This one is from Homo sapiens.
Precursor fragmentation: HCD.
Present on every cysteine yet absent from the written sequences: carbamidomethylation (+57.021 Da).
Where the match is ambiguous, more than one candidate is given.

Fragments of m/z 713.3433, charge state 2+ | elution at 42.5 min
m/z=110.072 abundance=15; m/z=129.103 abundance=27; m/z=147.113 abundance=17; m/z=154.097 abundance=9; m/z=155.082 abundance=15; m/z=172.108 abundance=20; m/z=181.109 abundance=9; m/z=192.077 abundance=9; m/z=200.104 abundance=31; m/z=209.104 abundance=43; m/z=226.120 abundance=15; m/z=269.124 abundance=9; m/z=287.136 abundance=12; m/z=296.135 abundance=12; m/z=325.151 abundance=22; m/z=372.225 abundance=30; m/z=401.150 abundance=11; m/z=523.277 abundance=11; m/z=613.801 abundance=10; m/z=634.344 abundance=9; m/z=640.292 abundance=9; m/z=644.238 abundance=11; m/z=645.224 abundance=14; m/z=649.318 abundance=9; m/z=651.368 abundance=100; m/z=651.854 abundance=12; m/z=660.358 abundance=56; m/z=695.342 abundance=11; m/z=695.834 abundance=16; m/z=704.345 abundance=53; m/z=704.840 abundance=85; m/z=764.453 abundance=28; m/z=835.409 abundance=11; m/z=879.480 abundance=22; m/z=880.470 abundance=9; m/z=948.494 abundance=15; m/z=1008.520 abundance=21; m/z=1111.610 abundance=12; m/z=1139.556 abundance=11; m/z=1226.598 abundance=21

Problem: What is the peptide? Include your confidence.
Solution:
1. QASMEDIPGRGHK (good, 90%)

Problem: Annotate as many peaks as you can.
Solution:
  110.072 immonium H
  129.103 y1-H2O
  147.113 y1
  155.082 internal PG
  172.108 a2
  200.104 b2
  269.124 b3-H2O
  287.136 b3
  401.150 b4-NH3
  613.801 y11^2+
  634.344 y6-NH3
  640.292 b12^2+
  644.238 b6-H2O
  645.224 b6-NH3
  649.318 y12^2+
  651.368 y6
  704.345 parent-H2O^2+
  704.840 parent-NH3^2+
  764.453 y7
  879.480 y8
  1008.520 y9
  1139.556 y10
  1226.598 y11